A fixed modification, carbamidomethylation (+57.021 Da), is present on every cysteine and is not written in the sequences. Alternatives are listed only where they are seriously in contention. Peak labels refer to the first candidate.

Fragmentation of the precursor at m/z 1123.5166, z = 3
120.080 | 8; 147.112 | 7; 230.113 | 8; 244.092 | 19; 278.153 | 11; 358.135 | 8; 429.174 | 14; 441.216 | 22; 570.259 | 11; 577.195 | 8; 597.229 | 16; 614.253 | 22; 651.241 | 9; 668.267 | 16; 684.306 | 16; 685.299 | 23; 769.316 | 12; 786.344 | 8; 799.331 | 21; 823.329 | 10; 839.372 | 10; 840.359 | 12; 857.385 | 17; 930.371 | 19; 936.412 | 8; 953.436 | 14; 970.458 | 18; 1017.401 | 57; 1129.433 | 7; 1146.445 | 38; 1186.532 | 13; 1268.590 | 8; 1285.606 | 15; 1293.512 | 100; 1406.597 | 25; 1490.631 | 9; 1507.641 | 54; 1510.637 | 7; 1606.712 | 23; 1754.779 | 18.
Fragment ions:
120.080	imm. F
147.112	y1
230.113	internal TQ
244.092	b2
278.153	y2
358.135	b3
429.174	b4
441.216	y3
570.259	y4
597.229	b6-NH3
614.253	b6
668.267	b7-NH3
684.306	y5
769.316	b8-NH3
786.344	b8
799.331	y6
839.372	b9-H2O
930.371	y7
953.436	b10-NH3
970.458	b10
1017.401	y8
1146.445	y9
1186.532	b12
1285.606	b13
1293.512	y10
1406.597	y11
1490.631	y12-NH3
1507.641	y12
1606.712	y13
Best candidate: NENANAATALTDVTTQFVTIFESMDNEYMK, 99%
Mods: none | Elemental formula: C144H222N36O53S2 | Explained intensity: 83% | Bond coverage: 21 of 29 | Observed mass: 3367.528 Da

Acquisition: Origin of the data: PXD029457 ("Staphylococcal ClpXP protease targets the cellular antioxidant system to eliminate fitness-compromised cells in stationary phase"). The sample comes from Staphylococcus aureus. Protease used: trypsin. Which instrument? Orbitrap Fusion Lumos.